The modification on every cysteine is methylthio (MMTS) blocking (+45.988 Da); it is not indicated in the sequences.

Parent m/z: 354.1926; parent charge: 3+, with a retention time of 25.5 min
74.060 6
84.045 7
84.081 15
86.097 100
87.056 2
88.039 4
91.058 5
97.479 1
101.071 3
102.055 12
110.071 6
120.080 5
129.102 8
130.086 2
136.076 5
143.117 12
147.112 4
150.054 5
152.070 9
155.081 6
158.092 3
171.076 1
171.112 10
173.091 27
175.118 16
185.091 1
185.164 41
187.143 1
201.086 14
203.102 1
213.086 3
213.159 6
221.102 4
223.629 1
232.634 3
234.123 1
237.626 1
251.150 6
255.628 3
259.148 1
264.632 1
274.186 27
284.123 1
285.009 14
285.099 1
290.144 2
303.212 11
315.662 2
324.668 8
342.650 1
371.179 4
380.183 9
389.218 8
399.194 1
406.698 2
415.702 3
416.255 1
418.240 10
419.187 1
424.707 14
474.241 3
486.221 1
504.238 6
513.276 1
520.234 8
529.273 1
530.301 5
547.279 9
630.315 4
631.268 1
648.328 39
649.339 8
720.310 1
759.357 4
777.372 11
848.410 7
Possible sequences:
#1 LVAETEDRK (99%)
Modified residues: none
Chemical formula: C44H77N13O17
Monoisotopic mass: 1059.5560 Da
Backbone bonds with an ion: 8 of 8
Neutral mass: 1059.556 Da
Peak identities: y1++ (74.060) | imm(E-H2O) (84.045) | imm(K-NH3) (84.081) | imm(L/I) (86.097) | imm(D) (88.039) | imm(E) (102.055) | y1-H2O (129.102) | y1-NH3 (130.086) | internal-VA-CO (143.117) | y1 (147.112) | internal-VA (171.112) | internal-AE-CO (173.091) | a2 (185.164) | internal-AE (201.086) | b2 (213.159) | y2 (303.212) | y5-H2O++ (315.662) | y5++ (324.668) | y6-H2O++ (380.183) | y7-H2O++ (415.702) | y3 (418.240) | y7++ (424.707) | y8++ (474.241) | y4-H2O (529.273) | y4 (547.279) | y5-H2O (630.315) | y5 (648.328) | y6-H2O (759.357) | y6 (777.372) | y7 (848.410)

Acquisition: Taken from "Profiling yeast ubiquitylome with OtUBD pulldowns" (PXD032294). Sample species: Saccharomyces cerevisiae. Conditions of this sample: material: whole cell lysate, affinity pulldown eluate; medium: YPD; time: mid-exponential phase. The sample was digested using trypsin. Measured on Q Exactive.